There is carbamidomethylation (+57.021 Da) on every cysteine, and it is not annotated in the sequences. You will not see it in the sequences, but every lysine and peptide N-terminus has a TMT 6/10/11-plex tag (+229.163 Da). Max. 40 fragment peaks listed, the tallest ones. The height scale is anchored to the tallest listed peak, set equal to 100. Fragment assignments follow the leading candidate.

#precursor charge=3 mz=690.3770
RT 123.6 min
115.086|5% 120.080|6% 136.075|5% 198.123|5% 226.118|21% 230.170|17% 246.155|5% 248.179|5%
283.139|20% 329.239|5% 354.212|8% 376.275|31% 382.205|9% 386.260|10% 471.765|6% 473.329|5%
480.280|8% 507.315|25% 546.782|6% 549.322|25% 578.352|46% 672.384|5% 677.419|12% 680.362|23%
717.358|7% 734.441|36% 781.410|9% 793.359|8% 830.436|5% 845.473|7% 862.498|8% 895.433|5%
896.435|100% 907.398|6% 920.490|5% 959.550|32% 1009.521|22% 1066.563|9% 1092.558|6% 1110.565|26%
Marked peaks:
| m/z | ion |
|---|---|
| 376.275 | y1 +K |
| 507.315 | y2 +M |
| 578.352 | y3 +A |
| 677.419 | y4 +V |
| 734.441 | y5 +G |
| 862.498 | y6 +Q |
| 959.550 | y7 +P |
| 480.280 | y7^2 |
| 386.260 | b2 +GV |
| 549.322 | b3 +Y |
| 680.362 | b4 +M |
| 781.410 | b5 +T |
| 896.435 | b6 +D |
| 1009.521 | b7 +I |
| 1110.565 | b8 +T |
| 845.473 | y6-NH3 |
| 471.765 | y7-NH3^2 |
| 1092.558 | b8-H2O |
| 198.123 | int PQ-CO |
| 226.118 | int PQ |
| 283.139 | int PQG |
| 382.205 | int PQGV |
| 136.075 | imm. Y |
| 230.170 | intact tag |
Sequence: GVYMTDITPQGVAMK (near certain)
Mods: only the fixed ones
Theoretical neutral mass: 2068.1103 Da
Precursor mass error: -0.5 ppm
Bonds covered: 13 of 14
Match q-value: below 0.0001
Organism: Felis catus

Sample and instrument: The sample derives from Felis catus. Tissue bead-beaten in RIPA, spiked with beta-lactoglobulin, reduced, alkylated, acetone precipitated, trypsin/Lys-C digested, TMT 6-plex labelled, pooled, RP and SCX cleaned; nanoLC-MS/MS on Orbitrap Fusion Lumos, three injections per TMT set. Sample details: material: kidney cortex. Digested with trypsin. Acquisition was done on Orbitrap Fusion Lumos.